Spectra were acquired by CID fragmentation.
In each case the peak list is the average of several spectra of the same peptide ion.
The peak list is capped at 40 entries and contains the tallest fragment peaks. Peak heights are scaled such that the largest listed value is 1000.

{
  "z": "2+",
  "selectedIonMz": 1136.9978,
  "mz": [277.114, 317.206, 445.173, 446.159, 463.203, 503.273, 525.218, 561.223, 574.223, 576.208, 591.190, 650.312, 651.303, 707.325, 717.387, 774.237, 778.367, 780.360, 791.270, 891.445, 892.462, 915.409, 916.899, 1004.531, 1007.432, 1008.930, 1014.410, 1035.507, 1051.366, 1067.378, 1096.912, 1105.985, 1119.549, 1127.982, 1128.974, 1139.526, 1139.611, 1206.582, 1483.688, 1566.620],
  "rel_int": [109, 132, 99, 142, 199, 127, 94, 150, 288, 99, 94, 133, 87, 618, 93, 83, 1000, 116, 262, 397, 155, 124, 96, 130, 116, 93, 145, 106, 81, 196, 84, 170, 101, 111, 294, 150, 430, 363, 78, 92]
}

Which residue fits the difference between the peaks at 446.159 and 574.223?
Taking the difference yields 128.064, in agreement with glutamine (Q), residue mass 128.059.

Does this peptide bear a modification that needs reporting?
Yes. The peptide carries the following: carbamidomethylation on C2, carbamidomethylation on C7 and oxidation on M16.

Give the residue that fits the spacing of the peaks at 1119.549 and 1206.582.
Spacing 87.033 -> serine (S), residue mass 87.032.

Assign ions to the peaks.
317.206 y3 +AVK | 503.273 y5 +DA | 650.312 y6 +M[+15.9949] | 707.325 y7 +G | 778.367 y8 +A | 891.445 y9 +L | 1004.531 y10 +L | 1119.549 y11 +D | 1206.582 y12 +S | 1007.432 y19²⁺ | 446.159 b4 | 574.223 b5 +Q | 791.270 b7 +GC[+57.0215] | 1067.378 b9 +FE | 1566.620 b14 | 774.237 b7-NH3 | 1127.982 p-H2O²⁺ | 277.114 internal FE | 892.462 y9 M+1

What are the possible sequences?
- VC[+57.0215]DAQGC[+57.0215]FESDLLAGM[+15.9949]DAAVK: confident